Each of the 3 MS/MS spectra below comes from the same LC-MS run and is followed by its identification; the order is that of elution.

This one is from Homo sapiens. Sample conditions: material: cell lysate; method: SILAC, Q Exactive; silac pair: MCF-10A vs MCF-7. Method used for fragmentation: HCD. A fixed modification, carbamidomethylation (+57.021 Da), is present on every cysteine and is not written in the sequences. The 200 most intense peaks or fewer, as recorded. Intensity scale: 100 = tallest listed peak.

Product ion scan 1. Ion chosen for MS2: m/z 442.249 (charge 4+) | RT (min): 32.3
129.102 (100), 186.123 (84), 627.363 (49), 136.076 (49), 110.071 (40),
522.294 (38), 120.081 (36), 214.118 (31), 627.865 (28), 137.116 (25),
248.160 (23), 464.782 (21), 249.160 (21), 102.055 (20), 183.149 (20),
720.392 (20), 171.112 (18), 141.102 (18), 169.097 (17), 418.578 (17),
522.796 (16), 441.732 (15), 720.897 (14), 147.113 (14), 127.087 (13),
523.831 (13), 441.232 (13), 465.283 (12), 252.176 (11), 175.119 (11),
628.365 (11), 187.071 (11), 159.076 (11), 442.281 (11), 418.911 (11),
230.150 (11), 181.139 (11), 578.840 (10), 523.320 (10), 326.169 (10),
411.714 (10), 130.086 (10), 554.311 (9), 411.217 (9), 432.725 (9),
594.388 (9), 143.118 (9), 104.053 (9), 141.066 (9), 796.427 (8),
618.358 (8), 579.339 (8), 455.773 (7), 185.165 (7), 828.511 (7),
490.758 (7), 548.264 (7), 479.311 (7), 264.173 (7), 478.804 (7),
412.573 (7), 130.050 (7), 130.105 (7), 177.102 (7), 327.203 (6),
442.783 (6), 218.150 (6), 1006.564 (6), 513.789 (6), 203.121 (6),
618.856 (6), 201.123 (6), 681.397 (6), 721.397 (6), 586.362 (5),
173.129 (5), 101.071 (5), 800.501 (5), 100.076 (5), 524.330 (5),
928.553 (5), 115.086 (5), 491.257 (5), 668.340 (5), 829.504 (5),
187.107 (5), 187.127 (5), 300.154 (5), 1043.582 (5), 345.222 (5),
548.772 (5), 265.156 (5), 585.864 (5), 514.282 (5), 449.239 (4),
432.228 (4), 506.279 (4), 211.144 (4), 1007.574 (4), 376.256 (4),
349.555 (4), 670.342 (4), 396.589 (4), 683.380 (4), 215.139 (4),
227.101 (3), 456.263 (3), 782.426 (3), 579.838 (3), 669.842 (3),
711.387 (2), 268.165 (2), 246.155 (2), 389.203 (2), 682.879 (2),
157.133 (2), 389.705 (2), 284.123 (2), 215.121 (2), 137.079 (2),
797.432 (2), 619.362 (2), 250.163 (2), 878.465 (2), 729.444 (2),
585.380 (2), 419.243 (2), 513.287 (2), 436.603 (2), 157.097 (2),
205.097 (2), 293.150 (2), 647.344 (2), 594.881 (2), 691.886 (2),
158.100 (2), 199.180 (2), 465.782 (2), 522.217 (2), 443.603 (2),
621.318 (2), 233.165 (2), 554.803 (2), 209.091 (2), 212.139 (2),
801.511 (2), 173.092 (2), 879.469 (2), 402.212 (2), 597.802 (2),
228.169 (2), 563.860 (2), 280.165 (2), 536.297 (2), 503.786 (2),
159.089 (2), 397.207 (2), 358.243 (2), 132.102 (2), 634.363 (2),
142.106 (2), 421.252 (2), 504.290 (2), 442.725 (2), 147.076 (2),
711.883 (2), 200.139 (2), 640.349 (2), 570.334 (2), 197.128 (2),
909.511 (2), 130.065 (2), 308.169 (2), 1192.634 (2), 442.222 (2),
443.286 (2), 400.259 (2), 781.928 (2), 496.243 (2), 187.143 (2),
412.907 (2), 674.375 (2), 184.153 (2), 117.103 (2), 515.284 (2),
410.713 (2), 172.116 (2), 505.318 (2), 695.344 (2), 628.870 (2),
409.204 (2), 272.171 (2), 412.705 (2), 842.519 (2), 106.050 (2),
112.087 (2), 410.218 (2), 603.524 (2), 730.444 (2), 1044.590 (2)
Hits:
  NVIGEPIDERGPIKTK	0.99
Chemical formula: C77H132N22O25
Cleavages seen: 11 of 15
Taxon: Homo sapiens
Residues whose order the peaks leave open: N1-V2, R10-I13
Annotation:
- y1-H2O, 129.102
- a2, 186.123
- y11++, 627.363
- y9++, 522.294
- b2, 214.118
- y11++ M+1, 627.865
- y2, 248.160
- y8++, 464.782
- E immonium, 102.055
- y13++, 720.392
- y11+++, 418.578
- y9++ M+1, 522.796
- y13++ M+1, 720.897
- y1, 147.113
- y8++ M+1, 465.283
- y11++ M+2, 628.365
- y11+++ M+1, 418.911
- y2-H2O, 230.150
- y10++, 578.840
- internal PID, 326.169
- y1-NH3, 130.086
- y11-H2O++, 618.358
- y10++ M+1, 579.339
- y8-H2O++, 455.773
- b3, 327.203
- y11-H2O++ M+1, 618.856
- y13++ M+2, 721.397
- y8, 928.553
- a2 M+1, 187.127
- internal IGE, 300.154
- y9, 1043.582
- y3, 376.256
- y10++ M+2, 579.838
- y13-H2O++, 711.387
- internal GPI, 268.165
- y12-H2O++, 682.879
- internal GEP, 284.123
- b2 M+1, 215.121
- y11-H2O++ M+2, 619.362
- y11+++ M+2, 419.243
- y9-H2O++, 513.287
- y12++, 691.886
- y8++ M+2, 465.782
- internal IGEP, 397.207
- y3-H2O, 358.243
- y13-H2O++ M+1, 711.883
- y7++, 400.259
- b5-NH3, 496.243
- y11++ M+3, 628.870
- R-NH3 immonium, 112.087
- y9 M+1, 1044.590

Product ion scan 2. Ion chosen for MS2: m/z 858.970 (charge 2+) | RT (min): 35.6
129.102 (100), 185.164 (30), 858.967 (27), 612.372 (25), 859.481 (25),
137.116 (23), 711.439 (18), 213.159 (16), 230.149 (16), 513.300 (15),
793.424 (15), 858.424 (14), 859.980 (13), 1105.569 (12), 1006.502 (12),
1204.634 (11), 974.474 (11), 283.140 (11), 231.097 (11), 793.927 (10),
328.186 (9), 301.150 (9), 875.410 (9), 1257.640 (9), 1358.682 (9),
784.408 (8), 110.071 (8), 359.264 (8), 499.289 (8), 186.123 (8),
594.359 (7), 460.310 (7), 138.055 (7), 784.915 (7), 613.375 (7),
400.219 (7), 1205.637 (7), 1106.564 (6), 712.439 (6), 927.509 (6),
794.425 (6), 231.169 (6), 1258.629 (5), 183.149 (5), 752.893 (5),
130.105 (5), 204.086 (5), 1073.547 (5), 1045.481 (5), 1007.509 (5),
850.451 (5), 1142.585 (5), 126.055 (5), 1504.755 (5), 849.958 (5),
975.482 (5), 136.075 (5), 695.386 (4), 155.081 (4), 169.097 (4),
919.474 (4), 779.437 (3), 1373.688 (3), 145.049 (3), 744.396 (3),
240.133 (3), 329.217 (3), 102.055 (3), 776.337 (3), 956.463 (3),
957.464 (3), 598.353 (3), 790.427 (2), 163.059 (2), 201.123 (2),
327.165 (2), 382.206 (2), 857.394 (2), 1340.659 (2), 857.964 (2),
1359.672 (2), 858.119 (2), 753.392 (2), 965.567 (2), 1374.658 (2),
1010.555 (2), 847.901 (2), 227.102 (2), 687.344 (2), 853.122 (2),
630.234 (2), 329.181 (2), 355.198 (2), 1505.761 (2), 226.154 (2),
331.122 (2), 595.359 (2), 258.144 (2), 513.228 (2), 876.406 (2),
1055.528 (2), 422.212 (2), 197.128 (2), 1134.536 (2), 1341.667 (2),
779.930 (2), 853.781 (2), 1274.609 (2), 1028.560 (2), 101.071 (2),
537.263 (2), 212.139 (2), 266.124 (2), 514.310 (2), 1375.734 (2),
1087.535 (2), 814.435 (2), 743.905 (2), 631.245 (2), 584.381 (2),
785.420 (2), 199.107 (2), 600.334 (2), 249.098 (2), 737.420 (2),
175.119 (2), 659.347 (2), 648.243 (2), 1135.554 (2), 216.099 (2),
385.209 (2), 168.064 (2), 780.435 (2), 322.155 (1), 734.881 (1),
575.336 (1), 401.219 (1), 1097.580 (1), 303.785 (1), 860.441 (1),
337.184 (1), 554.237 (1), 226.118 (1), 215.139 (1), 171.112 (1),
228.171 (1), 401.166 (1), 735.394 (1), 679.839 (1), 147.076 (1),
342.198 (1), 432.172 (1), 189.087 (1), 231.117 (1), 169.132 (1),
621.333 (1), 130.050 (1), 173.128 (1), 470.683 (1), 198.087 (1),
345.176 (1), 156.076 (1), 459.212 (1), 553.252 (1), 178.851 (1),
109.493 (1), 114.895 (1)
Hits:
  IVDGKVVSETNDTKVL	0.99
Chemical formula: C74H129N19O27
Cleavages seen: 14 of 15
Taxon: Homo sapiens
Residues whose order the peaks leave open: I1-V2
Annotation:
- a2, 185.164
- precursor++, 858.967
- b6, 612.372
- b7, 711.439
- b2, 213.159
- internal TK, 230.149
- b5, 513.300
- b15++, 793.424
- y10, 1105.569
- y9, 1006.502
- y11, 1204.634
- internal ET, 231.097
- b15++ M+1, 793.927
- b3, 328.186
- internal DGK, 301.150
- b12, 1257.640
- b13, 1358.682
- b15-H2O++, 784.408
- y3, 359.264
- internal GK, 186.123
- b6-H2O, 594.359
- y4, 460.310
- b15-H2O++ M+1, 784.915
- b6 M+1, 613.375
- internal VDGK, 400.219
- y11 M+1, 1205.637
- y10 M+1, 1106.564
- b7 M+1, 712.439
- b9, 927.509
- b15++ M+2, 794.425
- y2, 231.169
- y14++, 752.893
- y9 M+1, 1007.509
- b11, 1142.585
- precursor-H2O++, 849.958
- y13++, 695.386
- y8, 919.474
- internal TKV, 329.217
- E immonium, 102.055
- y7, 790.427
- internal DTK-H2O, 327.165
- b13-H2O, 1340.659
- y14++ M+1, 753.392
- b10-H2O, 1010.555
- internal TND, 331.122
- b6-H2O M+1, 595.359
- b13-H2O M+1, 1341.667
- b10, 1028.560
- internal TK-H2O, 212.139
- b15-H2O++ M+2, 785.420
- internal TN, 216.099
- b4, 385.209
- b14-H2O++, 734.881
- y5, 575.336
- internal VDGK M+1, 401.219
- internal KV, 228.171
- b13++, 679.839
- internal SETN, 432.172
- internal TN-H2O, 198.087
- internal DTK, 345.176

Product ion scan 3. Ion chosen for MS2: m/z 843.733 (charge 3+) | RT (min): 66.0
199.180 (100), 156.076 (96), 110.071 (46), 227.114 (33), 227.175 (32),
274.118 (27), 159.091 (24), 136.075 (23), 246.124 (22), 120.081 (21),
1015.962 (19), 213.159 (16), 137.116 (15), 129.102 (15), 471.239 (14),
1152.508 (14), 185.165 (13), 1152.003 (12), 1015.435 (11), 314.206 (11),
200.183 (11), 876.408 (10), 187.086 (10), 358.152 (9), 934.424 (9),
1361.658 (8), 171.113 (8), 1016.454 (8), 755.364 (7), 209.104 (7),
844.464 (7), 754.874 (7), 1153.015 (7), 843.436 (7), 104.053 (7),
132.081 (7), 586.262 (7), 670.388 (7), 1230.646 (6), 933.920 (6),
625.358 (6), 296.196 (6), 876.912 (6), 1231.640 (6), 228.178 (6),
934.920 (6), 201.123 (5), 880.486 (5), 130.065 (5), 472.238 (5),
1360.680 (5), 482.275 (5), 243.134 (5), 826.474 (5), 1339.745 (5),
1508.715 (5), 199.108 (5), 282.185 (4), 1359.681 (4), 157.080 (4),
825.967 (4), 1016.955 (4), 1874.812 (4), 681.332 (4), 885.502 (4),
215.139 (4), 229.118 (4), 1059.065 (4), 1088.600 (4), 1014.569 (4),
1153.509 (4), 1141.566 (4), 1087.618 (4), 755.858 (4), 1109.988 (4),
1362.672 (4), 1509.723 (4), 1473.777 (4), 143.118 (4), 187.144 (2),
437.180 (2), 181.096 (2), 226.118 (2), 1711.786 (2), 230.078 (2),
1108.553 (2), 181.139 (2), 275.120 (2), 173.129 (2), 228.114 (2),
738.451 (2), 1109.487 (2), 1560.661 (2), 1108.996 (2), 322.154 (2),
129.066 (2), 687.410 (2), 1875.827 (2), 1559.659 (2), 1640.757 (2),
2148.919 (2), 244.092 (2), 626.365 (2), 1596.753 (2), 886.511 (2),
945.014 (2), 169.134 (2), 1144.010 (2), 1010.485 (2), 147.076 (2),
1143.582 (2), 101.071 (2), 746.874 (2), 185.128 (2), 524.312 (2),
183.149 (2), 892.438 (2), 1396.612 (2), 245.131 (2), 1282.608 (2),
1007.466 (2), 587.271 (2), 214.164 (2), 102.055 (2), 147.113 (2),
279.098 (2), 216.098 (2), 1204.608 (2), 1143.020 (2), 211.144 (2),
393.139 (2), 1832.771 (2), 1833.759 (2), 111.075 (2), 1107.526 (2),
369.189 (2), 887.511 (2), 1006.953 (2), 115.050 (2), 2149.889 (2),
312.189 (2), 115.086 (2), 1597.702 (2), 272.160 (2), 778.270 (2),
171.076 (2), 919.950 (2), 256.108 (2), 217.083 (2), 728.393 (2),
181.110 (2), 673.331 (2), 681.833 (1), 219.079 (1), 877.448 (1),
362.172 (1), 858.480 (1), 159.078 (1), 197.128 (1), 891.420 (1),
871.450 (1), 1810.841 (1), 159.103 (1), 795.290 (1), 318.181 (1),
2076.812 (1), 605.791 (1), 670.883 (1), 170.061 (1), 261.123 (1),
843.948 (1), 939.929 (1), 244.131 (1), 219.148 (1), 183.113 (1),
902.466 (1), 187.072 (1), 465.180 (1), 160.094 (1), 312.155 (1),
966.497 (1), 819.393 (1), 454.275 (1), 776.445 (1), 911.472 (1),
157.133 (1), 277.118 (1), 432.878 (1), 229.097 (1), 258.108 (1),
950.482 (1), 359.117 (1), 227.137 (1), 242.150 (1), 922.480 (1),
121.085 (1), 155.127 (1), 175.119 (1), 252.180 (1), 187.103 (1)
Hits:
  LISWYDNEFGYSNRVVDLMAH	0.99
Chemical formula: C115H165N29O34S
Cleavages seen: 13 of 20
Taxon: Homo sapiens
Residues whose order the peaks leave open: W4-Y5, G10-Y11, S12-V16
Annotation:
- a2, 199.180
- y1, 156.076
- H immonium, 110.071
- y2, 227.114
- b2, 227.175
- internal SW, 274.118
- W immonium, 159.091
- Y immonium, 136.075
- internal SW-CO, 246.124
- F immonium, 120.081
- y4, 471.239
- y19++ M+1, 1152.508
- y19++, 1152.003
- b3, 314.206
- a2 M+1, 200.183
- y15++, 876.408
- y3, 358.152
- y16++ M+1, 934.424
- y12, 1361.658
- y2-H2O, 209.104
- y13++, 754.874
- y19++ M+2, 1153.015
- M immonium, 104.053
- y5, 586.262
- y16++, 933.920
- b3-H2O, 296.196
- y15++ M+1, 876.912
- b2 M+1, 228.178
- y16++ M+2, 934.920
- internal IS, 201.123
- y4 M+1, 472.238
- b4-H2O, 482.275
- y13, 1508.715
- y1 M+1, 157.080
- y12++, 681.332
- internal DL, 229.118
- y19++ M+3, 1153.509
- y10, 1141.566
- y12 M+1, 1362.672
- y13 M+1, 1509.723
- internal SWY, 437.180
- internal DN, 230.078
- internal SW M+1, 275.120
- internal IS-CO, 173.129
- internal NE, 244.092
- internal LM, 245.131
- y5 M+1, 587.271
- E immonium, 102.055
- internal YD, 279.098
- internal NE-CO, 216.098
- b19-H2O++, 1143.020
- internal YDN, 393.139
- H immonium M+1, 111.075
- y17-NH3++, 1006.953
- internal SW-H2O, 256.108
- y12++ M+1, 681.833
- internal IS-H2O, 183.113
- W immonium M+1, 160.094
- y14++, 819.393
- internal EF, 277.118
- internal DNE, 359.117
- y8-H2O, 922.480
- F immonium M+1, 121.085